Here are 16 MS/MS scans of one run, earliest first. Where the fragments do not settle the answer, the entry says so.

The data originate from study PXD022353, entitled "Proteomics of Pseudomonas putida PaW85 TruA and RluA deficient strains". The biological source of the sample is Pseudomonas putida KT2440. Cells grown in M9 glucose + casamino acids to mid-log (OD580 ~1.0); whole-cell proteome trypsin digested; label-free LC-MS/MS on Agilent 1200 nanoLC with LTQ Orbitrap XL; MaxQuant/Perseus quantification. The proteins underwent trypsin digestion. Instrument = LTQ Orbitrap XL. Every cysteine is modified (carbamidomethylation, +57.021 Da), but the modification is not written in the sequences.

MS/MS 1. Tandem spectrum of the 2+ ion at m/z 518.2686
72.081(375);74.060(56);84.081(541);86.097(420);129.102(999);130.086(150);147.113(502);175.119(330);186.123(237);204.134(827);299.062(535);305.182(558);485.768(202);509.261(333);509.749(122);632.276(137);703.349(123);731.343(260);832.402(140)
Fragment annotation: 72.081 imm. V, 74.060 imm. T, 84.081 imm. K-NH3, 129.102 y1-H2O, 130.086 y1-NH3, 147.113 y1, 186.123 y2-H2O, 204.134 y2, 305.182 y3, 509.261 parent-H2O^2, 509.749 parent-NH3^2, 632.276 b5, 731.343 b6, 832.402 b7
Top candidate: SRVCQ(deam)VTGK
Posterior probability: 85%
Error: +4.6 ppm | Share of listed intensity explained: 76%

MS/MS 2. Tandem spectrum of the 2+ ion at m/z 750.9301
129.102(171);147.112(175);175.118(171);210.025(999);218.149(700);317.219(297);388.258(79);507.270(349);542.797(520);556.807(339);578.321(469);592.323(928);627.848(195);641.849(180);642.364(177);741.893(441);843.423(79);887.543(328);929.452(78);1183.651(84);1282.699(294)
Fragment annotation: 129.102 y1-H2O, 147.112 y1, 218.149 y2, 317.219 y3, 388.258 y4, 556.807 b11^2, 592.323 b12^2, 641.849 b13^2, 843.423 b8, 1183.651 b12, 1282.699 b13
Top candidate: GGRVTKEDVVAAVAK with an M+1 precursor
Posterior probability: 90%
Share of listed intensity explained: 47%

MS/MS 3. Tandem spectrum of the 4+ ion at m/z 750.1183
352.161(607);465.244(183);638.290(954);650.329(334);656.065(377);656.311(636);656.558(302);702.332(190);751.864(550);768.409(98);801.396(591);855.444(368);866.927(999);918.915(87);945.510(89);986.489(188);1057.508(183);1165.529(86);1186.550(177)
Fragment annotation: 352.161 b3, 465.244 b4, 638.290 y11^2, 702.332 y12^2, 751.864 y13^2, 801.396 y14^2, 866.927 y15^2, 1057.508 y19-H2O^2, 1165.529 b11
Top candidate: VDHLLETGANDVMVVKPCAGSLDDRER with an M+1 precursor
Posterior probability: 90%
Share of listed intensity explained: 62%

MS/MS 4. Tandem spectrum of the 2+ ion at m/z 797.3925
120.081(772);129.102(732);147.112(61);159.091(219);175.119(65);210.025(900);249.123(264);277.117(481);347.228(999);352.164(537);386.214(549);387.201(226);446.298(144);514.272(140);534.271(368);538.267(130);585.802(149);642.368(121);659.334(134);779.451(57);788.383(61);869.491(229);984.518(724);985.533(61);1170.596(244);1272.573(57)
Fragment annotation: 120.081 imm. F, 159.091 imm. W, 175.119 y1, 249.123 a2, 277.117 b2, 386.214 y3, 514.272 y4, 585.802 y9^2, 642.368 y5, 659.334 y10^2, 788.383 parent-H2O^2, 869.491 y7, 984.518 y8, 1170.596 y9
Top candidate: EFFWN(deam)NIKQPNR
Posterior probability: 98%
Error: -2.0 ppm | Share of listed intensity explained: 49%

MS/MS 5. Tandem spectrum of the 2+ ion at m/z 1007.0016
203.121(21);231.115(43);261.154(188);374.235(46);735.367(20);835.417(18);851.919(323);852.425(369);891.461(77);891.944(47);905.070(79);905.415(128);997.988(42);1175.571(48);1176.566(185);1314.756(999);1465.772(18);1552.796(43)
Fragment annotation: 203.121 a2, 231.115 b2, 261.154 y3, 374.235 y4, 735.367 y7, 891.461 y18^2, 997.988 parent-NH3^2, 1465.772 y14, 1552.796 y15
Top candidate: VMASASSSSLKEVTMELGGK with an M+1 precursor
Posterior probability: 90%
Share of listed intensity explained: 19%

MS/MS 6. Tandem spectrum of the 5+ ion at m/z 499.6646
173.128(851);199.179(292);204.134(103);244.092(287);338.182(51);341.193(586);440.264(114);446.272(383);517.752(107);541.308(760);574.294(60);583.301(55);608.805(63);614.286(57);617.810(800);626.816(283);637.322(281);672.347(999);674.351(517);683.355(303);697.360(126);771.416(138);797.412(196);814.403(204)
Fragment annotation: 173.128 a2, 204.134 y2, 244.092 internal DQ, 338.182 internal VHT, 341.193 y3, 440.264 y4, 541.308 y5, 617.810 b11-H2O^2, 626.816 b11^2, 672.347 y6, 674.351 y18^3, 683.355 b12^2, 771.416 y7, 797.412 b14^2, 814.403 b7
Top candidate: SLDRNIDVHTTLIDQVMTVHGK with an M+2 precursor
Posterior probability: 95%
Share of listed intensity explained: 81%

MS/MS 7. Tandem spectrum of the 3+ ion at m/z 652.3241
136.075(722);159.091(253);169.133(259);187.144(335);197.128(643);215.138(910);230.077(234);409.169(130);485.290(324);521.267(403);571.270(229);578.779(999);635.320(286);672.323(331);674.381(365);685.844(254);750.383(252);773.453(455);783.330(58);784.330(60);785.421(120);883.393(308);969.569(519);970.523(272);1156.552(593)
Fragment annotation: 215.138 a2, 230.077 internal DN, 521.267 y10^2, 571.270 y5, 578.779 y11^2, 635.320 y12^2, 672.323 y6, 685.844 y13^2, 1156.552 y11
Top candidate: EIDNLTIN(deam)AGQLTHAMGR
Posterior probability: 85%
Error: -3.8 ppm | Share of listed intensity explained: 46%

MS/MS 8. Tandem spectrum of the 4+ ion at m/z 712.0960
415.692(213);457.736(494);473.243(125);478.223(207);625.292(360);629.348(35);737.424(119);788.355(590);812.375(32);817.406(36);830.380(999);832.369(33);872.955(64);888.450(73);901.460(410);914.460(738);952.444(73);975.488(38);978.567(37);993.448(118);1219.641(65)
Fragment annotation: 478.223 y4, 625.292 y5, 788.355 y6, 830.380 y14^2, 952.444 y16^2
Top candidate: VTAGPGINTEPFWGKDGNTLYFTSDR with an M+2 precursor
Posterior probability: 55%

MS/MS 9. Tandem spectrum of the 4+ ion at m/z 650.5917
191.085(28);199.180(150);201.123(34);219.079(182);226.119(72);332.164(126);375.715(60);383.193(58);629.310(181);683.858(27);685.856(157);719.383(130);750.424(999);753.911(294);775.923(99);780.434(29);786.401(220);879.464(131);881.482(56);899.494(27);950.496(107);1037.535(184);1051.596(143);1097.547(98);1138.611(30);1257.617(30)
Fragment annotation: 199.180 a2, 201.123 internal SI, 375.715 y6^2, 629.310 y11^2, 685.856 y12^2, 750.424 y6, 786.401 b8, 879.464 y7, 881.482 b9-H2O, 950.496 y8, 1037.535 y9, 1097.547 b11-H2O, 1257.617 y11
Top candidate: IIGQSSEAIESILGYSAEPELVHR with an M+1 precursor
Posterior probability: 90%
Share of listed intensity explained: 66%

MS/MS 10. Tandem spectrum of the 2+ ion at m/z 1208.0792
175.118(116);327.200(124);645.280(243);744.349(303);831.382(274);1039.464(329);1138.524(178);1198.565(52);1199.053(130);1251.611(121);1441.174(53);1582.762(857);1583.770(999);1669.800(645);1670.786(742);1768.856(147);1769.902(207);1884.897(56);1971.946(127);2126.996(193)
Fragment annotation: 175.118 y1, 645.280 b6, 744.349 b7, 831.382 b8, 1039.464 y7, 1138.524 y8, 1198.565 parent-NH3^2, 1251.611 y9, 1582.762 y12, 1583.770 y12+i, 1669.800 y13, 1768.856 y14
Top candidate: KDAQSDVSPYALVYNYYFNR with an M+2 precursor
Posterior probability: 90%
Share of listed intensity explained: 72%

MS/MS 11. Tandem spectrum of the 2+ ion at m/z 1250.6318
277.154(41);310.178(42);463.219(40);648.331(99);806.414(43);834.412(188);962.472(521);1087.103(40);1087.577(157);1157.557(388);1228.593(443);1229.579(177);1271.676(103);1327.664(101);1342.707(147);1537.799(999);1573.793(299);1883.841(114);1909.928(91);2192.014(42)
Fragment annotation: 277.154 b2, 463.219 b4, 648.331 b6, 806.414 a7, 834.412 b7, 962.472 b8, 1157.557 y9, 1228.593 y10, 1271.676 b11, 1327.664 y11, 1342.707 b12, 1537.799 y13
Top candidate: LYADKGWQPIVAPEMEFYLTK with an M+1 precursor
Posterior probability: 90%
Share of listed intensity explained: 76%

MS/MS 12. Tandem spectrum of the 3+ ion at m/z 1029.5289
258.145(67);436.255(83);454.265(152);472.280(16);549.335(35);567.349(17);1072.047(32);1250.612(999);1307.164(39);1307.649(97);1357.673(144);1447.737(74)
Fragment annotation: 258.145 b3, 454.265 b5-H2O, 472.280 b5, 567.349 b6-H2O, 1072.047 y20^2, 1250.612 y23^2, 1307.164 y24^2, 1357.673 y25^2
Top candidate: SIGITIPEMGTTMFRPNYTPVTFGAVAGR with an M+2 precursor
Posterior probability: 30%
Runners-up: SLGITIPEMGTTMFRPNYTPVTFGAVAGR with an M+2 precursor, probability 30%

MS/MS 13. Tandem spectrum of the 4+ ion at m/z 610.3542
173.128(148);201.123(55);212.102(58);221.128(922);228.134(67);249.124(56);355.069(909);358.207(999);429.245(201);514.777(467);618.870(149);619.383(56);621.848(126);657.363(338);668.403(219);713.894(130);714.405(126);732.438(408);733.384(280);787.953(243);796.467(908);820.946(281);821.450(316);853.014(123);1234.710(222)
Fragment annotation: 173.128 internal SI-CO, 201.123 internal SI, 212.102 internal PN, 221.128 a2, 228.134 internal QV, 249.124 b2, 358.207 y3, 429.245 y4, 618.870 y11^2, 668.403 y12^2, 732.438 y13^2, 733.384 b7, 787.953 y14-NH3^2, 796.467 y14^2, 853.014 y15^2
Top candidate: TFSIANVIQQVQRPTLVLAPNK with an M+1 precursor
Posterior probability: 90%
Share of listed intensity explained: 62%

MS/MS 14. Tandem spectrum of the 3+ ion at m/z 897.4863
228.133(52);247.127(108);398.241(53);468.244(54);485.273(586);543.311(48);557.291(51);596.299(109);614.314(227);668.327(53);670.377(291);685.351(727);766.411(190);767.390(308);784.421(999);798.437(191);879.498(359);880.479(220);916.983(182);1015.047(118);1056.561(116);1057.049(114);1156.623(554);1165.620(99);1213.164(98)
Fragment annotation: 228.133 b2, 247.127 y2, 916.983 b16^2, 1015.047 b18^2, 1056.561 b19-H2O^2, 1057.049 b19-NH3^2, 1156.623 b21-H2O^2, 1165.620 b21^2, 1213.164 b22-H2O^2
Top candidate: LNEGELLVRVEDNHLTPVTLSLLD with an M+1 precursor
Posterior probability: 60%

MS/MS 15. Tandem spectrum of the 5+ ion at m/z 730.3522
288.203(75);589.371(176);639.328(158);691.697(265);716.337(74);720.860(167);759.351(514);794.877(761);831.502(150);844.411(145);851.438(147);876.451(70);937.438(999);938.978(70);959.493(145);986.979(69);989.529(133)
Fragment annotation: 759.351 y14^2, 794.877 y15^2, 844.411 y16^2, 937.438 y18^2, 986.979 y19^2
Top candidate: TELLDKGYDFTLDYVGEVAGNLHGGYNDDKTAR with an M+1 precursor
Posterior probability: 60%

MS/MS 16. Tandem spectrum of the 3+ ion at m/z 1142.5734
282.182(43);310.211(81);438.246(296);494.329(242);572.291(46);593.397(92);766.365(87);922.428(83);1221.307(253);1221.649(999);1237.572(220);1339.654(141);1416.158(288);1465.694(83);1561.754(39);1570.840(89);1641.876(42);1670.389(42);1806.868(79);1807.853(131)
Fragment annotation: 282.182 b3, 310.211 internal PLV, 494.329 b5, 572.291 y4, 593.397 b6, 1237.572 y11, 1416.158 y25^2, 1465.694 y26^2, 1561.754 y14
Top candidate: APLVLVPLEDLLGCDEQPNLPGTTN(deam)GHPNWR with an M+2 precursor
Posterior probability: 60%